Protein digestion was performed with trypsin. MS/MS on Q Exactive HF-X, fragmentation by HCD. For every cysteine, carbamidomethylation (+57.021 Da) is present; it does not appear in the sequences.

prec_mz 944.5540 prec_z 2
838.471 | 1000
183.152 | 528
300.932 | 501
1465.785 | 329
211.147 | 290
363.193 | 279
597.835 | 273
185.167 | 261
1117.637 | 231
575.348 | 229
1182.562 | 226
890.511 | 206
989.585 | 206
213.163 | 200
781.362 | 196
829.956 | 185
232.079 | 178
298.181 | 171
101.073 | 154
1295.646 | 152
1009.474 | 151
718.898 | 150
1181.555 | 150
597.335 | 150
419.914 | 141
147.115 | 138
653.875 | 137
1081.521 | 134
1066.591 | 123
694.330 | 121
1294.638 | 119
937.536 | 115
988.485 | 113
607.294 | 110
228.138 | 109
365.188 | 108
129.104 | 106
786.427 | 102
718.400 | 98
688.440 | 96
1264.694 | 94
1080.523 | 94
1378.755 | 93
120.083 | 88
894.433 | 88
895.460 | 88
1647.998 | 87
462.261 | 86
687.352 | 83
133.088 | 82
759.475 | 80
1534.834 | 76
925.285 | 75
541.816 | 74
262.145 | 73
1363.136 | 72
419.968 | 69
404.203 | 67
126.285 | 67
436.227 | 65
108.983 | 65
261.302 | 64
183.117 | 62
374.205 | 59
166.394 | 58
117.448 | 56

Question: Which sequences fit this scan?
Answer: {"LVPLSNFQVMAILVTDK": "highly likely, 90%"}

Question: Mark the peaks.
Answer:
| m/z | ion |
|---|---|
| 101.073 | imm(Q) |
| 120.083 | imm(F) |
| 129.104 | y1-H2O |
| 147.115 | y1 |
| 185.167 | a2 |
| 213.163 | b2 |
| 262.145 | y2 |
| 298.181 | int(PLS) |
| 363.193 | y3 |
| 462.261 | y4 |
| 575.348 | y5 |
| 687.352 | int(PLSNFQ) |
| 688.440 | y6 |
| 759.475 | y7 |
| 829.956 | y15-NH3++ |
| 838.471 | y15++ |
| 890.511 | y8 |
| 989.585 | y9 |
| 1117.637 | y10 |
| 1264.694 | y11 |
| 1378.755 | y12 |
| 1465.785 | y13 |

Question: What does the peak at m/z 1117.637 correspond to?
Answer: Identity of m/z 1117.637: y10 - the last 10 residues (QVMAILVTDK), charge 1+.

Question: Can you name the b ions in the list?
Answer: b2.

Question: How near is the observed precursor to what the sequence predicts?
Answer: From the calculated m/z, 944.5343, an error of +20.9 ppm follows.

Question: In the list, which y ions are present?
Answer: y1, y2, y3, y4, y5, y6, y7, y8, y9, y10, y11, y12, y13 and y15.